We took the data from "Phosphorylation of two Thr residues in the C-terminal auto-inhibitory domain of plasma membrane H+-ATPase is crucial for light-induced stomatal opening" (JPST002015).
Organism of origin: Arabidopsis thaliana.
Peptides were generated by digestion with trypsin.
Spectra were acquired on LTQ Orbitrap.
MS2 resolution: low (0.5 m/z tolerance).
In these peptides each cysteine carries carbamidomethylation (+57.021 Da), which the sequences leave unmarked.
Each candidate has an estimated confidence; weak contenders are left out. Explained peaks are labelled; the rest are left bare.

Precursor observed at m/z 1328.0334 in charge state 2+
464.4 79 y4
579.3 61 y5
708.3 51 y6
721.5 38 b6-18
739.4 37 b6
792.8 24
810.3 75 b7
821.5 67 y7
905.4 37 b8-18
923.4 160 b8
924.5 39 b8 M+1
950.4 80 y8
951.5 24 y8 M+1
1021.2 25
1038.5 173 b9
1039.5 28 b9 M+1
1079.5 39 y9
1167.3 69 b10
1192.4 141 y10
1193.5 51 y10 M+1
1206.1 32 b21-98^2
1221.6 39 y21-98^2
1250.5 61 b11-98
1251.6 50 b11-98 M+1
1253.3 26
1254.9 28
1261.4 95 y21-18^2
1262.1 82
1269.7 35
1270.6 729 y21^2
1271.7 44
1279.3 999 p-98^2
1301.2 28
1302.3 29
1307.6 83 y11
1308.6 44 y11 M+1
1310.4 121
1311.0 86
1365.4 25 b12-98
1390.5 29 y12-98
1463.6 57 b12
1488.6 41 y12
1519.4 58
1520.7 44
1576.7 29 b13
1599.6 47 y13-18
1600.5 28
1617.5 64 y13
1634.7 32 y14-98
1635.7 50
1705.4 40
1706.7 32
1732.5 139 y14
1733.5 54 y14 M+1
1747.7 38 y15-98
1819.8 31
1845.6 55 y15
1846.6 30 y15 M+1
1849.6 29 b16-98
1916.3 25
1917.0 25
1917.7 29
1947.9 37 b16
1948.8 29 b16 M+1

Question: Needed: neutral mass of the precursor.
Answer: 2654.052 Da; that is (m/z − 1.00728) times 2.

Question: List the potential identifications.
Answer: DHQETQALDET(+79.97)DLEELEDMGEK (very strong)

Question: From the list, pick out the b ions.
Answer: b6, b7, b8, b9, b10, b12, b13 and b16.